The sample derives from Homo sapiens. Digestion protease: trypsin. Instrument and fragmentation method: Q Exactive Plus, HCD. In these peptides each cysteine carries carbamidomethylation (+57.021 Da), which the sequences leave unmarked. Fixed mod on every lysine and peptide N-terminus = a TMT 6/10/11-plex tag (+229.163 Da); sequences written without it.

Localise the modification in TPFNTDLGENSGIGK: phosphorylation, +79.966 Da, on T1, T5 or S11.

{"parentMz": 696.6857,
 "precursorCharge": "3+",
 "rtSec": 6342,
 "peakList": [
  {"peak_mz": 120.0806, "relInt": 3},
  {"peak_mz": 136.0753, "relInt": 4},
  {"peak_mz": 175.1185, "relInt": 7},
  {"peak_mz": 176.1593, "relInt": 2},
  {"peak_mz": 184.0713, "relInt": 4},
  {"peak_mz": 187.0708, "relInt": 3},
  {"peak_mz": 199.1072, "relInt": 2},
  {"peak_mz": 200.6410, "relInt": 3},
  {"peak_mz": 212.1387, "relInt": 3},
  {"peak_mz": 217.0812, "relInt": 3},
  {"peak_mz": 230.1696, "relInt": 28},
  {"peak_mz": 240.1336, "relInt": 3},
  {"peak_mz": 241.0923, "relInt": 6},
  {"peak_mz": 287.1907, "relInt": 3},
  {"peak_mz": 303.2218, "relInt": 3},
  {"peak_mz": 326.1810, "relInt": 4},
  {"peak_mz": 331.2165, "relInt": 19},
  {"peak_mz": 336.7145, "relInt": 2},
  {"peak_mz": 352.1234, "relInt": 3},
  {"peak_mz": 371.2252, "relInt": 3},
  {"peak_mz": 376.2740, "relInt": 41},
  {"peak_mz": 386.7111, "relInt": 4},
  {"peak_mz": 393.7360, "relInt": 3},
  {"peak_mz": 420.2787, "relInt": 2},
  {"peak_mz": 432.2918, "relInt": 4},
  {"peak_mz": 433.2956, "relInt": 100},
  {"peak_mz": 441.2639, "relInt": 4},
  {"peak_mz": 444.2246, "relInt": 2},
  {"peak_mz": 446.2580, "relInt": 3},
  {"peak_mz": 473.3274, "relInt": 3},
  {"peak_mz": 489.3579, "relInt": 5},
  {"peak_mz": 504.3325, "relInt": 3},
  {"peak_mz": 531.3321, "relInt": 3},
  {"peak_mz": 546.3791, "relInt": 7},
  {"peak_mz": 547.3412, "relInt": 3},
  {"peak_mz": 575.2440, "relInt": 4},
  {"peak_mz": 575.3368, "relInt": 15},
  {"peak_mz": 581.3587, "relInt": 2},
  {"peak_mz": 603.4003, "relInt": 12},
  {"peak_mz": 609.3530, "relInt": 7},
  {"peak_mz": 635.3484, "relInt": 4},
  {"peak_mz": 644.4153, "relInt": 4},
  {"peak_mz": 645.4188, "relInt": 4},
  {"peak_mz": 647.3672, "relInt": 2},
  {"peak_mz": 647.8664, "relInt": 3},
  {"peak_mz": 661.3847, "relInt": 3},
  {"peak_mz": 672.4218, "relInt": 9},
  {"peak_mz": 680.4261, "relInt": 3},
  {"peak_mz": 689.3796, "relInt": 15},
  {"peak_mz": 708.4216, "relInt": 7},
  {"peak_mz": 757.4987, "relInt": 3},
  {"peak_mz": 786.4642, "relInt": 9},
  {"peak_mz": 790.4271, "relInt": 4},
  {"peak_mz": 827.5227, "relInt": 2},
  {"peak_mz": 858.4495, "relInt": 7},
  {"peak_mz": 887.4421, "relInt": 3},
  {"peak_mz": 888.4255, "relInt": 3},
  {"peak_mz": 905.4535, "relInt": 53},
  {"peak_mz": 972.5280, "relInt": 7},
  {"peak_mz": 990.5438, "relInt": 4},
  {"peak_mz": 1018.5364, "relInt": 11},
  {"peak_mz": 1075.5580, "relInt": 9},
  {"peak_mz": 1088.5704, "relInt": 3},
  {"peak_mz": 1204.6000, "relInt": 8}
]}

Supporting ion data: b(6) at 905.4535, b(7) at 1018.5364 and b(8) at 1075.5580. Fit: S11, not T5. Fits S11, not T1: b(1) at 331.2165, b(4) at 689.3796 and b(6) at 905.4535. Assigned site S11: TPFNTDLGENS[Phospho]GIGK.

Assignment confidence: confident, 99%
Assignments:
m/z 120.08: imm(F)
m/z 187.07: int GE
m/z 217.08: int TD
m/z 230.17: intact tag
m/z 303.22: a(1)
m/z 331.22: b(1)
m/z 336.71: y(5)-H3PO4^2+
m/z 376.27: y(1)
m/z 393.74: y(6)-H3PO4^2+
m/z 433.30: y(2)
m/z 546.38: y(3)
m/z 547.34: a(3)
m/z 575.24: int PFNTD
m/z 575.34: b(3)
m/z 603.40: y(4)
m/z 661.38: a(4)
m/z 672.42: y(5)-H3PO4
m/z 689.38: b(4)
m/z 786.46: y(6)-H3PO4
m/z 790.43: b(5)
m/z 887.44: b(6)-H2O
m/z 888.43: b(6)-NH3
m/z 905.45: b(6)
m/z 972.53: y(8)-H3PO4
m/z 990.54: a(7)
m/z 1018.54: b(7)
m/z 1075.56: b(8)
m/z 1204.60: b(9)